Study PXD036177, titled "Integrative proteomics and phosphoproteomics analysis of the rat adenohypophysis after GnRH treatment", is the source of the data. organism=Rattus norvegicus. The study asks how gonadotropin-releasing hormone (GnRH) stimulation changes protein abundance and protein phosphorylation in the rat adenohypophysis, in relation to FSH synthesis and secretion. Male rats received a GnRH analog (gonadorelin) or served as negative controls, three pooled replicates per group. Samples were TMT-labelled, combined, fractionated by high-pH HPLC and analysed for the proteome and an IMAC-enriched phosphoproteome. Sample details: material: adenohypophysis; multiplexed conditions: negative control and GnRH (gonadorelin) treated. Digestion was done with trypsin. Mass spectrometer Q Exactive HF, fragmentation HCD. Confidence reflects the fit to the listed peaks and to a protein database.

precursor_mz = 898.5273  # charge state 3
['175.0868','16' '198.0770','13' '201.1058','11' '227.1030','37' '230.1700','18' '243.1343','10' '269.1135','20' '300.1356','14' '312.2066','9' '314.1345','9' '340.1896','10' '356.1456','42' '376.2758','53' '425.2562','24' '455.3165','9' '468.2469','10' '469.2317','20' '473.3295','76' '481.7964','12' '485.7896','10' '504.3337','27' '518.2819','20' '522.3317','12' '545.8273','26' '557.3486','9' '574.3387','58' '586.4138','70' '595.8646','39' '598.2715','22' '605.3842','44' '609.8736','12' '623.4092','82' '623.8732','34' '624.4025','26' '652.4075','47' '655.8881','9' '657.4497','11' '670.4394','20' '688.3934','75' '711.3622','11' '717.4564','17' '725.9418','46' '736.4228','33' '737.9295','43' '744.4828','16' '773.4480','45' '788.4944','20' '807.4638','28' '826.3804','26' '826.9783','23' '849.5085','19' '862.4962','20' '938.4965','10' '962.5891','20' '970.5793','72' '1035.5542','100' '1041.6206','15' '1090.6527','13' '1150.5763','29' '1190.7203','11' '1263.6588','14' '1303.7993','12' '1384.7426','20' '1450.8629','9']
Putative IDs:
* [TMT6plex]-K[TMT6plex]EDLVFIFW[Oxidation]APESAPLK[TMT6plex], probability 0.90
Elemental formula: C121[13C]12H204N23[15N]3O32 | Explained intensity: 28% | Bond coverage: 10 of 16 | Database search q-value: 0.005 | Measured neutral mass: 2692.560 Da | Stretches of unproven order: K1-V5, P11-E12, P15-L16
Assignments: whole tag at 230.1700 | int PES at 314.1345 | y1 at 376.2758 | y7^2 at 485.7896 | b5^2 at 522.3317 | y3 at 586.4138 | b6^2 at 595.8646 | b7^2 at 652.4075 | y4 at 657.4497 | b8^2 at 725.9418 | y5 at 744.4828 | b9^2 at 826.9783 | b10^2 at 862.4962 | y7 at 970.5793 | y8 at 1041.6206 | b6 at 1190.7203 | b7 at 1303.7993 | b8 at 1450.8629